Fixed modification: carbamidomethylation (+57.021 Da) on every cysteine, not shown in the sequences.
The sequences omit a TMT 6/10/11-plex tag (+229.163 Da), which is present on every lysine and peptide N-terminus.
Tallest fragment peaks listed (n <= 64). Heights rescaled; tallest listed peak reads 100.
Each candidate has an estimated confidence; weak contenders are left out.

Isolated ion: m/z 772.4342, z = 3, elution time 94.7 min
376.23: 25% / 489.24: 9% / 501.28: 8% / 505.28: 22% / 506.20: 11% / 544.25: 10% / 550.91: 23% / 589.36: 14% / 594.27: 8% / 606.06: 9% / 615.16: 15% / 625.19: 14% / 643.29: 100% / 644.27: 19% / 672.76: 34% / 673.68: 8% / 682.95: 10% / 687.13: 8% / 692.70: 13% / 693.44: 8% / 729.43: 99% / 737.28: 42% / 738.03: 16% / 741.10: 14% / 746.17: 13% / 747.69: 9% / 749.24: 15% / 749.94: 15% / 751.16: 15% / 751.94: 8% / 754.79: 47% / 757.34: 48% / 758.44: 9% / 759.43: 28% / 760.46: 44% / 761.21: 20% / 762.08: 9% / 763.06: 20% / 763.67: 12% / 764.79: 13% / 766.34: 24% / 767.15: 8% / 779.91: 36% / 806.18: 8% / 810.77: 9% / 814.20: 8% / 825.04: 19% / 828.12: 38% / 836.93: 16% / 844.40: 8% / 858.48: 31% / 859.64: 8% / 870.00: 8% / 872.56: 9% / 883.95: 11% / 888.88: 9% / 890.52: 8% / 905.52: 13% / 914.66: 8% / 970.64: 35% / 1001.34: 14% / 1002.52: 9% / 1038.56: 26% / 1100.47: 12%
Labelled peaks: y1 +K 376.23; y2 +L 489.24; y4 +PG 643.29; y5 +N 757.34; y6 +T 858.48; b3 +VIF 589.36; b6 +PDA 872.56; b7 +E 1001.34; b7(2+) 501.28; b8 +V 1100.47; b8(2+) 550.91; b9(2+) +E 615.16; b10(2+) +D 672.76; b11(2+) +I 729.43; b12(2+) +T 779.91; b13(2+) +N 836.93; b16(2+) +PGL 970.64; b13-H2O(2+) 828.12; a6 844.40; y4 13C 644.27; y5 13C 758.44; y6 13C 859.64; b7 13C 1002.52
Match: VIFPDAEVEDITNPGLK [0.99]
Modified residues: only the fixed ones
Formula: C100[13C]8H173N21[15N]2O32
Calculated monoisotopic mass: 2314.2826 Da
Mass error: -0.8 ppm
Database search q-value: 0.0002
Protein match: Mitochondrial tRNA methylthiotransferase CDK5RAP1 (Cdk5rap1, Q8BTW8)
Position in protein: 532-548
Species: Mus musculus
Precursor neutral mass: 2314.281 Da
Residues the ladder does not order: V1-F3, P4-A6, P14-G15

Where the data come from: The sample was prepared from Mus musculus. Protease for the digest: trypsin. Fragmentation = CID. Fragment masses are of low resolution, good to about 0.5 m/z.